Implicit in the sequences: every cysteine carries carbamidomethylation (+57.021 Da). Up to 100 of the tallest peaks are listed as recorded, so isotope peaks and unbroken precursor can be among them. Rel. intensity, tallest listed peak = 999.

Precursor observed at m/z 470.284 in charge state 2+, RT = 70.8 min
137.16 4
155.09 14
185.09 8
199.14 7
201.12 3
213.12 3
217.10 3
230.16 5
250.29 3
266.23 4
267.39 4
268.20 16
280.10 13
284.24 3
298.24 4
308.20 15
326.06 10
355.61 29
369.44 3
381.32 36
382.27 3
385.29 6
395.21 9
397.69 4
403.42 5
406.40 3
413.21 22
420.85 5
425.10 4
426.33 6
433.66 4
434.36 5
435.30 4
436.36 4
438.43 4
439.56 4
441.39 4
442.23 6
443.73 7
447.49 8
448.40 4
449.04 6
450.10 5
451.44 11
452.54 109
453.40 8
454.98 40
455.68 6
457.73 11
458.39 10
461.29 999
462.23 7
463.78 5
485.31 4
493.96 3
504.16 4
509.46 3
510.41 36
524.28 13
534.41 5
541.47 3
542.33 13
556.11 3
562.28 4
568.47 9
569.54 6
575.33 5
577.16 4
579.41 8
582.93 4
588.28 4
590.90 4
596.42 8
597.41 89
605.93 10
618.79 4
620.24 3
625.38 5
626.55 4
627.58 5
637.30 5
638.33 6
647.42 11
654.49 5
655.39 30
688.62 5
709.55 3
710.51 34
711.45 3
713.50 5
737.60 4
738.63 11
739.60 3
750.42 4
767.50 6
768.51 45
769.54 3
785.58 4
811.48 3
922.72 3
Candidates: {"QTLSEILK(+8)": "99%"}
Chemical formula: C35[13C]6H74N8[15N]2O14; Theoretical neutral mass: 938.5528 Da; Matched intensity: 67%; From protein: Acetyl-coenzyme A carboxylase carboxyl transferase subunit beta (accD, A6QHN5); Measured neutral mass: 938.553 Da; Order taken from the database: Q1-T2, I6-K8
Peak identities:
- 461.29: p-H2O 2+
- 597.41: y5
- 768.51: b7-NH3
- 381.32: y3
- 510.41: y4
- 710.51: y6
- 655.39: b6-NH3
- 355.61: y6 2+
- 413.21: b4-NH3
- 711.45: y6 iso1
- 769.54: b7-NH3 iso1
- 382.27: y3 iso1

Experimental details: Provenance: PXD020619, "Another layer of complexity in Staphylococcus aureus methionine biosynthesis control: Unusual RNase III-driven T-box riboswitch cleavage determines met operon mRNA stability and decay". The sample was taken from Staphylococcus aureus subsp. aureus str. Newman. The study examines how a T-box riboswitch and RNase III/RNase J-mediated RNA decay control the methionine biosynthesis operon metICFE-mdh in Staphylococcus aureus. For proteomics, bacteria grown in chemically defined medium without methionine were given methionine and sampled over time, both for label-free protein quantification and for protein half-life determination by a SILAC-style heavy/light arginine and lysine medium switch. Enzymatic digestion was performed using trypsin. Tandem mass spectra were obtained by CID. Expect fragment mass errors of up to 0.5 m/z.